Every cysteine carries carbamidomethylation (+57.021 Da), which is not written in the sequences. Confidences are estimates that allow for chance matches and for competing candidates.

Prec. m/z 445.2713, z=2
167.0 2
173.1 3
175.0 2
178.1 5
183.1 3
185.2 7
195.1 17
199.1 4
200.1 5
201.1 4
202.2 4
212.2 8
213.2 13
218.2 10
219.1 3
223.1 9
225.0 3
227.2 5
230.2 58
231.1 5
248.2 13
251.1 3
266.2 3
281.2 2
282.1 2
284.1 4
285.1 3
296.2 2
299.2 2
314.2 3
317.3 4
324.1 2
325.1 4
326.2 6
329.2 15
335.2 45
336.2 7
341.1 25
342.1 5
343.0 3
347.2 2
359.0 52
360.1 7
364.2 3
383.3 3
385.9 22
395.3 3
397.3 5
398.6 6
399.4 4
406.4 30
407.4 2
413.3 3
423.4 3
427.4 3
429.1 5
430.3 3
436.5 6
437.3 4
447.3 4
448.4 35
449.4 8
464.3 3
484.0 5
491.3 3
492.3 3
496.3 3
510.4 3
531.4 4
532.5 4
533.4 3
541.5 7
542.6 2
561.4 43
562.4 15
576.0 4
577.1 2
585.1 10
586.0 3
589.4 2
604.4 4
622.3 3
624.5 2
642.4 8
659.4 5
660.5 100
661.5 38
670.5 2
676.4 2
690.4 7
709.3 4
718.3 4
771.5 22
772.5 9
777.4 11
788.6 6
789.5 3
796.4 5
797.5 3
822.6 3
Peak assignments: 248.2 (y2+ +TK), 335.2 (y3+ +S), 448.4 (y4+ +I), 561.4 (y5+ +I), 660.5 (y6+ +V), 788.6 (y7+ +Q), 230.2 (b2+ +TQ), 329.2 (b3+ +V), 771.5 (y7-NH3+), 385.9 (y7-H2O++), 212.2 (b2-H2O+), 213.2 (b2-NH3+), 202.2 (a2+), 449.4 (y4+ isotope), 562.4 (y5+ isotope), 661.5 (y6+ isotope), 772.5 (y7-NH3+ isotope), 789.5 (y7+ isotope)
Peptide matches:
- TQVIISTK (confident)
Formula: C39H72N10O13
Calculated monoisotopic mass: 888.5280 Da
Precursor error: +0.0 ppm
Share of listed intensity explained: 51%

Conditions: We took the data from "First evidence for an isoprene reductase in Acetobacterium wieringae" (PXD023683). Sample conditions: organism: enrichment culture (Acetobacterium wieringae and Comamonas sp.); material: cells; medium: H2/bicarbonate minimal medium; treatment: isoprene; time: 10 days. Enzymatic digestion was performed using trypsin. Recorded with HCD fragmentation (instrument: Orbitrap Fusion Lumos). Fragment masses are of low resolution, good to about 0.5 m/z.